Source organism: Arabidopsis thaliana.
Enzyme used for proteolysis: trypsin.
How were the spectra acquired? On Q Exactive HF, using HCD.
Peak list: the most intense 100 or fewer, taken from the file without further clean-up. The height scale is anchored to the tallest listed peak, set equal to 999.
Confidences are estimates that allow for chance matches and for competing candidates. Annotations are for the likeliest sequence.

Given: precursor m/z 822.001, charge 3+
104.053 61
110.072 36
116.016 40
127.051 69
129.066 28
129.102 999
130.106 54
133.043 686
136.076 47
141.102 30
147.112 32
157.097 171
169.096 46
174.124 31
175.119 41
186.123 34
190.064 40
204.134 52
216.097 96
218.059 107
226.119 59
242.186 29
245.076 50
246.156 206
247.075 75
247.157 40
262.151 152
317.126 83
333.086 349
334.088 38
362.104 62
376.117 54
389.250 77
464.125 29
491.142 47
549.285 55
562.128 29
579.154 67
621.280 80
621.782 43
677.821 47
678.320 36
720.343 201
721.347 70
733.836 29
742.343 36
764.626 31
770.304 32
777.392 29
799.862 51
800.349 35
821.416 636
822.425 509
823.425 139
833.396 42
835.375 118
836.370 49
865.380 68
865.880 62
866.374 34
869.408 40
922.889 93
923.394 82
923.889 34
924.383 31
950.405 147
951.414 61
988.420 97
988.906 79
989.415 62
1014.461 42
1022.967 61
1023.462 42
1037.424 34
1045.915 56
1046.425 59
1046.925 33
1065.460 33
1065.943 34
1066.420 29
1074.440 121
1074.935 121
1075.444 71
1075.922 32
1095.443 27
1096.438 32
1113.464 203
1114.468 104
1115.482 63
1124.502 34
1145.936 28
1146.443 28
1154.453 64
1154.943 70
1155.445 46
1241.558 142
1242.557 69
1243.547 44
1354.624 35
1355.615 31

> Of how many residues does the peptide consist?
21 residues in total.

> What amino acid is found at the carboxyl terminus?
K = lysine.

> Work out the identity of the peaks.
104.053 (imm. M) | 129.102 (a2) | 130.106 (a2 M+1) | 133.043 (imm. C(cam)) | 136.076 (imm. Y) | 147.112 (y1) | 157.097 (b2) | 186.123 (y2-H2O) | 190.064 (int(C[Carbamidomethyl]G-CO)) | 204.134 (y2) | 218.059 (int(C[Carbamidomethyl]G)) | 242.186 (int(IK)) | 245.076 (int(DE)) | 247.075 (int(DM)) | 317.126 (b3) | 333.086 (int(C[Carbamidomethyl]GD)) | 334.088 (int(C[Carbamidomethyl]GD) M+1) | 362.104 (int(DMD)) | 376.117 (int(MDE)) | 389.250 (y3) | 464.125 (int(C[Carbamidomethyl]GDM)) | 491.142 (int(DMDE)) | 549.285 (y4) | 621.280 (y10++) | 621.782 (y10++ M+1) | 677.821 (y11++) | 678.320 (y11++ M+1) | 720.343 (y6) | 721.347 (y6 M+1) | 733.836 (y12-NH3++) | 742.343 (y12++) | 799.862 (y13++) | 835.375 (y7) | 865.380 (y14++) | 865.880 (y14++ M+1) | 866.374 (y14++ M+2) | 922.889 (y15++) | 923.394 (y15++ M+1) | 923.889 (y15++ M+2) | 924.383 (y15++ M+3) | 950.405 (y8) | 951.414 (y8 M+1) | 988.420 (y16++) | 1037.424 (y17-NH3++) | 1045.915 (y17++) | 1046.425 (y17++ M+1) | 1046.925 (y17++ M+2) | 1065.943 (y18-NH3++) | 1074.440 (y18++) | 1074.935 (y18++ M+1) | 1075.444 (y18++ M+2) | 1095.443 (y9-H2O) | 1096.438 (y9-NH3) | 1113.464 (y9) | 1114.468 (y9 M+1) | 1145.936 (y19-NH3++) | 1146.443 (y19-NH3++ M+1) | 1154.453 (y19++) | 1241.558 (y10) | 1242.557 (y10 M+1) | 1354.624 (y11)

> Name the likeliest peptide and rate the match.
GVC[Carbamidomethyl]GDMDMDEIKYDDGNC[Carbamidomethyl]K[Carbamidomethyl]GK - highly likely

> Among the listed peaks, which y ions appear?
y1, y2, y3, y4, y6, y7, y8, y9, y10, y11, y12, y13, y14, y15, y16, y17, y18 and y19.

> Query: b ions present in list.
b2 and b3.